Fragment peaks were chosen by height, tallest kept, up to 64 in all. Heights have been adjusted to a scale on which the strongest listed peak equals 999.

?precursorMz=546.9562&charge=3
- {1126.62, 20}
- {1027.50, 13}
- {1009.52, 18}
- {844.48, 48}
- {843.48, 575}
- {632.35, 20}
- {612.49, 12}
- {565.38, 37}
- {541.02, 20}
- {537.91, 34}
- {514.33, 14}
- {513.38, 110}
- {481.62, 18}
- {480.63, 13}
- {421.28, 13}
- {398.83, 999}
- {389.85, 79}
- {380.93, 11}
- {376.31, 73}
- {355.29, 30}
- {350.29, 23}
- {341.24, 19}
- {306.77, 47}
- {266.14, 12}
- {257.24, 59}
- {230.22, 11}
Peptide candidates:
- [+229.1629]-YGDYDPSVHK[+229.1629] | 0.99
PTMs: a TMT 6/10/11-plex tag on the N-terminus and a TMT 6/10/11-plex tag on K10
Matched intensity: 92%
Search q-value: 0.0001
From protein: Merlin (NF2, P35240)
Residues: 150-159
Protein's organism: Homo sapiens
Neutral mass: 1637.847 Da
Residues the ladder does not order: Y1-D3, Y4-D5
Ions assigned: 376.31 y1+ | 513.38 y2+ | 257.24 y2++ | 612.49 y3+ | 306.77 y3++ | 350.29 y4++ | 398.83 y5++ | 537.91 y7++ | 565.38 b3+ | 843.48 b5+ | 1027.50 b7+ | 1126.62 b8+ | 389.85 y5-H2O++ | 514.33 y2+ isotope | 844.48 b5+ isotope

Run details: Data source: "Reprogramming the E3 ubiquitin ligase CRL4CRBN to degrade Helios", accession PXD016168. Taxonomy: Homo sapiens. Protein cleavage by trypsin. Fragmentation: CID; instrument: Orbitrap Fusion Lumos. Fragment masses are of low resolution, good to about 0.5 m/z.